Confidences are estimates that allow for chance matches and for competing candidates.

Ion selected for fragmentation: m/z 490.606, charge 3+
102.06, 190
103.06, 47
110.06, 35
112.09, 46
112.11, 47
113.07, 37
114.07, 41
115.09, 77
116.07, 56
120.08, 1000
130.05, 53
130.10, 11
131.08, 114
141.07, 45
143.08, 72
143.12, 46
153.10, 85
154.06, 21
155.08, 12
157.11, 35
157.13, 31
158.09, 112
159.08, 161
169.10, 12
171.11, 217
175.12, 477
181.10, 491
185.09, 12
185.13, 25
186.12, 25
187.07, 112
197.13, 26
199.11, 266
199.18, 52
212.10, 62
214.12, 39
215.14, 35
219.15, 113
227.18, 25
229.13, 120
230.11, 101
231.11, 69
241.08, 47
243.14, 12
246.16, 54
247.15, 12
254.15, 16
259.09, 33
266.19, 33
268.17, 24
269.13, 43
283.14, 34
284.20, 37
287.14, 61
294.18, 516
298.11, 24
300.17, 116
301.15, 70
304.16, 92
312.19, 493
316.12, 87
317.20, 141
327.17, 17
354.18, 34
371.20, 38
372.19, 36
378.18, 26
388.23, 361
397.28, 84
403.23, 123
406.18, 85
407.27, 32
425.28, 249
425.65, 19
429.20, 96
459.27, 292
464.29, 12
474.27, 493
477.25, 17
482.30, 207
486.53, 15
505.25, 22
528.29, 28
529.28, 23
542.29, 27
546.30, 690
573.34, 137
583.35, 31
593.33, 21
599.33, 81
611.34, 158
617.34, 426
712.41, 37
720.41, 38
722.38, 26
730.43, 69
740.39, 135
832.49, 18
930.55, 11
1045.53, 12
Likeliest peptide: (+26.02)-ATLLGEELASAAAAR, probability 90%
Calculated mass: 1468.7886 Da; Backbone bonds with an ion: 13 of 14; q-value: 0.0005; Source protein: Calcium-binding and coiled-coil domain-containing protein 1 (CALCOCO1, Q9P1Z2); Protein positions: 359-373; Protein's organism: Homo sapiens; Precursor neutral mass: 1468.796 Da; Order not shown by the fragments: A1-T2
Interpreted peaks: {"y1 +R": 175.12, "y2 +A": 246.16, "y3 +A": 317.20, "y4 +A": 388.23, "y5 +A": 459.27, "y6 +S": 546.30, "y7 +A": 617.34, "y8 +L": 730.43, "y11 +GEE": 1045.53, "b2 +(+26.02)-AT": 199.11, "b3 +L": 312.19, "b4 +L": 425.28, "b5 +G": 482.30, "b6 +E": 611.34, "b7 +E": 740.39, "y1-18": 157.11, "y1-17": 158.09, "y2-17": 229.13, "y3-17": 300.17, "y4-17": 371.20, "y6-18": 528.29, "y7-18": 599.33, "y8-18": 712.41, "b2-18": 181.10, "b3-18": 294.18, "b4-18": 407.27, "b5-18": 464.29, "b6-18": 593.33, "b7-18": 722.38, "a2": 171.11, "a3": 284.20, "a4": 397.28, "a6": 583.35, "internal AA-28": 115.09, "internal AS-28": 131.08, "internal AS-18": 141.07, "internal AA": 143.08, "internal LA-28": 157.13, "internal AS": 159.08, "internal LA": 185.13, "internal GE": 187.07, "internal TL-18": 197.13, "internal LL-28": 199.18, "internal ASA-18": 212.10, "internal AAA": 214.12, "internal TL": 215.14, "internal LL": 227.18, "internal ASA": 230.11, "internal EE-18": 241.08, "internal EL": 243.14, "internal EE": 259.09, "internal GEE-18": 298.11, "internal ASAA": 301.15, "internal GEE": 316.12, "internal LGEE": 429.20, "imm E": 102.06, "imm R-17": 112.09}

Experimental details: Sample organism: Homo sapiens. The sample: strain: Flp-In T-REx HEK293; material: cell lysate; genotype: stable expression of EGFP-CALCOCO1; treatment: bait: EGFP-CALCOCO1; extract: GFP immunoprecipitate. The digest was prepared with trypsin. Tandem mass spectra were obtained on Q Exactive by means of HCD fragmentation.